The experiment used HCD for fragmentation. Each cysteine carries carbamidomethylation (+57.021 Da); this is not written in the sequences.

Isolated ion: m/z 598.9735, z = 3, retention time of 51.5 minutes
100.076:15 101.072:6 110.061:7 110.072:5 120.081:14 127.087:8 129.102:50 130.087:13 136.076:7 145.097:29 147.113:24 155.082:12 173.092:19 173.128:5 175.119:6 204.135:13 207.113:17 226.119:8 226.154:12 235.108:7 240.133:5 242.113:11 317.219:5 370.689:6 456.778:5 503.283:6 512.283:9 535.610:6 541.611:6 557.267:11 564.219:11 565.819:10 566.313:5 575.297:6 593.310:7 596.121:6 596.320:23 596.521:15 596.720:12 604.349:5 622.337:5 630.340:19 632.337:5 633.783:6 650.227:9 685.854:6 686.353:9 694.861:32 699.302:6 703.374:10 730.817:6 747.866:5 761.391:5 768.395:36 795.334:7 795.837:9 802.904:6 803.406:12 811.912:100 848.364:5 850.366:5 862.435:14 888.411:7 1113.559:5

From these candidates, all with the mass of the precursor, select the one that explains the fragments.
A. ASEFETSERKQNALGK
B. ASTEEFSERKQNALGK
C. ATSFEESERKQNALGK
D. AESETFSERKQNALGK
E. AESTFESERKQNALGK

C (ATSFEESERKQNALGK). For the b and y ions, the match counts are 6 for A, 6 for B, 10 for C, 5 for D and 6 for E.

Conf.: high, 99%
Peak labels:
147.113 → y(1) +K
204.135 → y(2) +G
317.219 → y(3) +L
565.819 → y(10) 2+
630.340 → y(11) 2+ +E
694.861 → y(12) 2+ +E
768.395 → y(13) 2+ +F
811.912 → y(14) 2+ +S
541.611 → y(14) 3+
862.435 → y(15) 2+ +T
575.297 → y(15) 3+
173.092 → b(2) +AT
129.102 → y(1)-H2O
130.087 → y(1)-NH3
685.854 → y(12)-H2O 2+
686.353 → y(12)-NH3 2+
802.904 → y(14)-H2O 2+
155.082 → b(2)-H2O
242.113 → b(3)-H2O
145.097 → a(2)
207.113 → int. SF-CO
235.108 → int. SF
101.072 → immonium Q
120.081 → immonium F